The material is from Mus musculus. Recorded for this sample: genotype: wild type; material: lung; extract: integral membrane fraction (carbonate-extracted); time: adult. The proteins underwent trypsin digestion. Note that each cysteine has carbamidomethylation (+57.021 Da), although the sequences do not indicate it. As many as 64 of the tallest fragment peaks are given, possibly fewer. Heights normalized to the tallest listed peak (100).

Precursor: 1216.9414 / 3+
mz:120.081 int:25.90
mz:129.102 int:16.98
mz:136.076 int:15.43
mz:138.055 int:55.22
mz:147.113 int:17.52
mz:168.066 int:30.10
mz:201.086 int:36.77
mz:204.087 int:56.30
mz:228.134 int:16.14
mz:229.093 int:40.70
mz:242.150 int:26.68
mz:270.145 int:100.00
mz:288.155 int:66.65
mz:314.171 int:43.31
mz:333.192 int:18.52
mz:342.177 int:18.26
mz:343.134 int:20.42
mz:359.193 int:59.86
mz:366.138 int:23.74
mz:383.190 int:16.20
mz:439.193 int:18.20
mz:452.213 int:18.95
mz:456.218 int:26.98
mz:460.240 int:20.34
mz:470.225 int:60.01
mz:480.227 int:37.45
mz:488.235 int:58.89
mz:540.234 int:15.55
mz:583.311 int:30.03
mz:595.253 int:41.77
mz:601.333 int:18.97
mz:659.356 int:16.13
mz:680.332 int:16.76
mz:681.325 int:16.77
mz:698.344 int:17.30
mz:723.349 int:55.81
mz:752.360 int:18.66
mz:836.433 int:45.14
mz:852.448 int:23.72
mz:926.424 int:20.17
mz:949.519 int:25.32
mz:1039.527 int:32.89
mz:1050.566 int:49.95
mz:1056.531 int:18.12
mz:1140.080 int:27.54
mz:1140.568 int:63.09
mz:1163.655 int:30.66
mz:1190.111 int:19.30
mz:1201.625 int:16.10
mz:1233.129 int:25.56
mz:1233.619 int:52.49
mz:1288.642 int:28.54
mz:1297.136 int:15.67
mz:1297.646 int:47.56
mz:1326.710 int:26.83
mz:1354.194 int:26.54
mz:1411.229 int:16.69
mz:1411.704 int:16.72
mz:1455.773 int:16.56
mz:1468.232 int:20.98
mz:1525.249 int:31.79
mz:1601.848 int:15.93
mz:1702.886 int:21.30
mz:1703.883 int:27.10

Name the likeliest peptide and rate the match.
SSIAELNNNIQSVSDTSSVTFQYLTLLKDM(ox)WK [0.99]

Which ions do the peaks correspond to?
120.081  imm(F)
129.102  y(1)-H2O
136.076  imm(Y)
147.113  y(1)
201.086  AE internal
228.134  LN internal
229.093  NN internal
242.150  IQ internal
270.145  b(3)-H2O
288.155  b(3)
314.171  IAE internal
333.192  y(2)
342.177  LNN internal
343.134  NNN internal
359.193  b(4)
456.218  LNNN internal
460.240  a(5)
470.225  b(5)-H2O
480.227  y(3)
488.235  b(5)
583.311  b(6)-H2O
595.253  y(4)
723.349  y(5)
836.433  y(6)
926.424  b(9)-NH3
949.519  y(7)
1050.566  y(8)
1056.531  b(10)
1163.655  y(9)
1288.642  y(22)-NH3 2+
1297.136  y(22) 2+
1326.710  y(10)
1601.848  y(12)
1702.886  y(13)
1703.883  y(13) isotope

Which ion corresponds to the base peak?
The signal at m/z 270.145 is annotated b(3)-H2O: the first 3 residues (SSI), charge 1+ after loss of water.

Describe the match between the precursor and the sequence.
Calculation gives m/z 1216.9416, hence an error of -0.1 ppm.